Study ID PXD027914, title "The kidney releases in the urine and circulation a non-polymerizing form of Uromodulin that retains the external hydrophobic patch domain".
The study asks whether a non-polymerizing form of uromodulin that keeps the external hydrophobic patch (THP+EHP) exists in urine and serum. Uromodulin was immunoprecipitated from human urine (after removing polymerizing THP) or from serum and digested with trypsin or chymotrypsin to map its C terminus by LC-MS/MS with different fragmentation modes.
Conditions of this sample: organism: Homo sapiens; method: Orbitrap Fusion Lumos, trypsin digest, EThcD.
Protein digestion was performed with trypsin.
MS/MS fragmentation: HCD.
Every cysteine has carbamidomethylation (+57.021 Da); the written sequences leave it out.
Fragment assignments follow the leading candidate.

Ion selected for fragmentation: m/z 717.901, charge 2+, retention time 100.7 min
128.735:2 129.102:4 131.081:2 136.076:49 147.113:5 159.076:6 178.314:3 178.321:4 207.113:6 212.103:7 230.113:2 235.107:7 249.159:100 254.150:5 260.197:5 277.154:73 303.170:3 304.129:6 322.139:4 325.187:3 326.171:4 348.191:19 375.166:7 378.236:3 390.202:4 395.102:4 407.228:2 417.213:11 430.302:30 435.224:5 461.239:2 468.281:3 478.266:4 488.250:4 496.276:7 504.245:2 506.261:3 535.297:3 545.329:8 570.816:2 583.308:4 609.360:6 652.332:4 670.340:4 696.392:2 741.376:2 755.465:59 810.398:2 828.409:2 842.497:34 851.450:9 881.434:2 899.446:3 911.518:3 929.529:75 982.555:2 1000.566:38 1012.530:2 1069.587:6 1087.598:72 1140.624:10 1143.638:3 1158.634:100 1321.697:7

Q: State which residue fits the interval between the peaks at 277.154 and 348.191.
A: The step is 71.037; alanine (A) has residue mass 71.037 and matches it.

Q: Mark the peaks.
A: 147.113 [y1 +K], 260.197 [y2 +I], 430.302 [y4 +GL], 545.329 [y5 +D], 755.465 [y7 +PL], 378.236 [y7++], 842.497 [y8 +S], 929.529 [y9 +S], 1000.566 [y10 +A], 1087.598 [y11 +S], 1158.634 [y12 +A], 1321.697 [y13 +Y], 277.154 [b2 +LY], 348.191 [b3 +A], 435.224 [b4 +S], 506.261 [b5 +A], 129.102 [y1-H2O], 911.518 [y9-H2O], 982.555 [y10-H2O], 1069.587 [y11-H2O], 535.297 [y11-H2O++], 1140.624 [y12-H2O], 570.816 [y12-H2O++], 417.213 [b4-H2O], 488.250 [b5-H2O], 249.159 [a2], 407.228 [a4], 478.266 [a5], 131.081 [int AS-CO], 159.076 [int AS], 207.113 [int YA-CO], 212.103 [int ASA-H2O], 230.113 [int ASA], 235.107 [int YA], 304.129 [int YAS-H2O], 322.139 [int YAS], 326.171 [int PLD], 496.276 [int PLDGL], 609.360 [int PLDGLI], 136.076 [immonium Y]

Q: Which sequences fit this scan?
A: LYASASSPLDGLIK
Certainty: highly likely, 90%

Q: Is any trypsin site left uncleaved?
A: Zero missed sites.